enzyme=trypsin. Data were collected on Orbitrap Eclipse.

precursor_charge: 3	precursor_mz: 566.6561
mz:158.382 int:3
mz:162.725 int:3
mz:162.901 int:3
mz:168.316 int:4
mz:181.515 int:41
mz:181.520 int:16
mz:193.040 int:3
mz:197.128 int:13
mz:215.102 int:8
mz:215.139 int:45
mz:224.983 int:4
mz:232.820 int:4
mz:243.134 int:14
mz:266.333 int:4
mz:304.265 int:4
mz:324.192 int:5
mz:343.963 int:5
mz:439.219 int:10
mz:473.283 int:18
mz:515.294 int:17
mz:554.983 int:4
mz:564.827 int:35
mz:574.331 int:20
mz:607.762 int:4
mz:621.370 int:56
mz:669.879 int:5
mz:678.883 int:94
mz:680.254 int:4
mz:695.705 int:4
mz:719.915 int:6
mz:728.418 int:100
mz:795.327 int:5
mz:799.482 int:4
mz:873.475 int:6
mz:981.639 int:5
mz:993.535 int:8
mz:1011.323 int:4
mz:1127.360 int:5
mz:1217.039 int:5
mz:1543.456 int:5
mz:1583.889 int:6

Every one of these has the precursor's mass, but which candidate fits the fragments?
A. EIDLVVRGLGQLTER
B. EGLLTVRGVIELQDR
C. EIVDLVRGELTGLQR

The answer is C.

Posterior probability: 99%
What each peak is: y4+ at 473.283, y5+ at 574.331, y8+ at 873.475, y9++ at 515.294, y10++ at 564.827, y11++ at 621.370, y12++ at 678.883, y13++ at 728.418, b2+ at 243.134, y12-H2O++ at 669.879, b3-H2O+ at 324.192, b4-H2O+ at 439.219, b9-H2O+ at 993.535, a2+ at 215.139, VD internal at 215.102